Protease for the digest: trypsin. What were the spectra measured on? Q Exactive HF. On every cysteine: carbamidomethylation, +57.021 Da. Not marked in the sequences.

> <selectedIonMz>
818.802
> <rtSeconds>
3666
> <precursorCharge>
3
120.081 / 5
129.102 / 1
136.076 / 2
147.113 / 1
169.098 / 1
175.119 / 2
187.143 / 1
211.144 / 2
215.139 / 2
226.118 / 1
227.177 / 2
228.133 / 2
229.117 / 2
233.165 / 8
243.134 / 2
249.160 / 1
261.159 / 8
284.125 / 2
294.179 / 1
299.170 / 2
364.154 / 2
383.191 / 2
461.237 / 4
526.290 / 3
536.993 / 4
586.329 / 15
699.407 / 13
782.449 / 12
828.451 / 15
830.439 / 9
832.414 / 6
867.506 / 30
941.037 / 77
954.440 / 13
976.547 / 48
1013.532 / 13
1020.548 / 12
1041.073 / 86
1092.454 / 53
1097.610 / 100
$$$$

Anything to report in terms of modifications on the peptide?
No modification to report.

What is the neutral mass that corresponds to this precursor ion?
2453.384 Da, which is the difference m/z − 1.00728 multiplied by 3.

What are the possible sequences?
LFLEAFGIRPALLNAELPLNSR
Estimated confidence: 99%

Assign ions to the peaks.
1097.610: y_20++
1041.073: y_19++
941.037: y_17++
976.547: y_18++
867.506: y_16++
828.451: y_7
586.329: y_5
1013.532: y_9
699.407: y_6
782.449: y_14++
233.165: a_2
261.159: b_2
120.081: Imm-F
461.237: int. FLEA
175.119: y_1
211.144: int. LP
243.134: int. LE
227.177: int. LL
228.133: int. LN
215.139: int. LE-CO
299.170: int. LNA
169.098: int. PA

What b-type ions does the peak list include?
b2.